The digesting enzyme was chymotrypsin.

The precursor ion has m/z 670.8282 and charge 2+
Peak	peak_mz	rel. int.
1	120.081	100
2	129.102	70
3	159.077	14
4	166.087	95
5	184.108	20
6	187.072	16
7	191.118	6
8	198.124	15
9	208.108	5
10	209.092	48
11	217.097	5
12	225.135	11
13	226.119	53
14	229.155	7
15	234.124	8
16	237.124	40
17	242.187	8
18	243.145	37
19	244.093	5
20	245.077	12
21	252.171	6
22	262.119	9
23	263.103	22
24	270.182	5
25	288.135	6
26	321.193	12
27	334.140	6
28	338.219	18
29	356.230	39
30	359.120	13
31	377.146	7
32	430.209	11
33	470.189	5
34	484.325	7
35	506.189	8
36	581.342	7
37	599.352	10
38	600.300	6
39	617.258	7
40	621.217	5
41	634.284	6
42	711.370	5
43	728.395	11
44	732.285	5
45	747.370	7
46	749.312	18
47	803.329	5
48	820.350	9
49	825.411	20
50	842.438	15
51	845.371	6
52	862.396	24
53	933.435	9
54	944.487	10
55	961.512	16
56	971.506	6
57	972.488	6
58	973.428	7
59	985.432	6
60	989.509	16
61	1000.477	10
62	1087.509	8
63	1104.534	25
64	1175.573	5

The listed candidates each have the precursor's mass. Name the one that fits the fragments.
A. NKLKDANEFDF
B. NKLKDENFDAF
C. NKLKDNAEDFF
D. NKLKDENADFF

Candidate B: NKLKDENFDAF.

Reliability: 99%
What each peak is:
imm(F)	120.081
internal DA-CO	159.077
y(1)	166.087
internal DA	187.072
b(2)-H2O	225.135
b(2)-NH3	226.119
internal NF-CO	234.124
y(2)	237.124
internal KL	242.187
b(2)	243.145
internal EN	244.093
internal DE	245.077
internal NF	262.119
internal FD	263.103
y(3)-H2O	334.140
b(3)-H2O	338.219
b(3)	356.230
internal DEN	359.120
internal NFD	377.146
b(4)	484.325
internal DENF	506.189
b(5)-H2O	581.342
b(5)	599.352
b(6)-NH3	711.370
b(6)	728.395
b(7)-NH3	825.411
b(7)	842.438
a(8)	961.512
b(8)-NH3	972.488
y(8)	985.432
b(8)	989.509
b(9)-NH3	1087.509
b(9)	1104.534
b(10)	1175.573